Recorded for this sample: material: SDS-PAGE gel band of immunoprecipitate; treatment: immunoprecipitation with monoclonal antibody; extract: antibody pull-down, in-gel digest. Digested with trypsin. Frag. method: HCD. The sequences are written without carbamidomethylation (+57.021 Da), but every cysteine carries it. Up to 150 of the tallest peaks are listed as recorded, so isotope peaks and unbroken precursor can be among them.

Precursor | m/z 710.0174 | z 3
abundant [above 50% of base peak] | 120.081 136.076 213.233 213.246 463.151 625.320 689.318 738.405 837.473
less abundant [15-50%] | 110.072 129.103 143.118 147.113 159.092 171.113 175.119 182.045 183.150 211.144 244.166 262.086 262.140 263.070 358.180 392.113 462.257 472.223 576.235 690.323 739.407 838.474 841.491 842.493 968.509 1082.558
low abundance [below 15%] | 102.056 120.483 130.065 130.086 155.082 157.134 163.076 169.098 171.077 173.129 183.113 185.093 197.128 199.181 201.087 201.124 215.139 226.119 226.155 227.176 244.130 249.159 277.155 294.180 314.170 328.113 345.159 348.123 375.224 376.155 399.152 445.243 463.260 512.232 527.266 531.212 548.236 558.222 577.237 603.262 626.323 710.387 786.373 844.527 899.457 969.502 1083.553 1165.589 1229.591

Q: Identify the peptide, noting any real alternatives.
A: DM(ox)EALLPLM(ox)NMVIYSIDK
ID confidence: 0.99
Competing matches: n/a

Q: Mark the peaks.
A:
mz,ion
147.113,y1+
262.140,y2+
375.224,y3+
462.257,y4+
625.320,y5+
738.405,y6+
837.473,y7+
968.509,y8+
1082.558,y9+
1229.591,y10+
263.070,b2+
392.113,b3+
463.151,b4+
576.235,b5+
689.318,b6+
786.373,b7+
899.457,b8+
129.103,y1-H2O+
130.086,y1-NH3+
244.130,y2-H2O+
1165.589,y10-CH4SO+
328.113,b3-CH4SO+
399.152,b4-CH4SO+
512.232,b5-CH4SO+
558.222,b5-H2O+
548.236,a5+
173.129,int(SI-CO)
183.113,int(SI-H2O)
183.150,int(LP-CO)
199.181,int(LL-CO)
201.087,int(EA)
201.124,int(SI)
211.144,int(LP)
227.176,int(LL)
249.159,int(IY-CO)
262.086,int(M(ox)N)
277.155,int(IY)
314.170,int(EAL)
345.159,int(NMV)
348.123,int(M(ox)EA)
358.180,int(PLM(ox))
463.260,int(VIYS)
472.223,int(PLM(ox)N)
603.262,int(PLM(ox)NM)
102.056,imm(E)
136.076,imm(Y)
577.237,b5+ 13C
626.323,y5+ 13C
690.323,b6+ 13C
739.407,y6+ 13C
838.474,y7+ 13C
1083.553,y9+ 13C

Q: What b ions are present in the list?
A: b2, b3, b4, b5, b6, b7 and b8.

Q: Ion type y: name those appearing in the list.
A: y1, y2, y3, y4, y5, y6, y7, y8, y9 and y10.

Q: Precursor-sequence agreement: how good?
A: The deviation from the calculated m/z of 710.0173 is +0.1 ppm.

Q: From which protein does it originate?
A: PAT complex subunit CCDC47 (CCDC47, Q96A33, Homo sapiens), residues 375 to 392.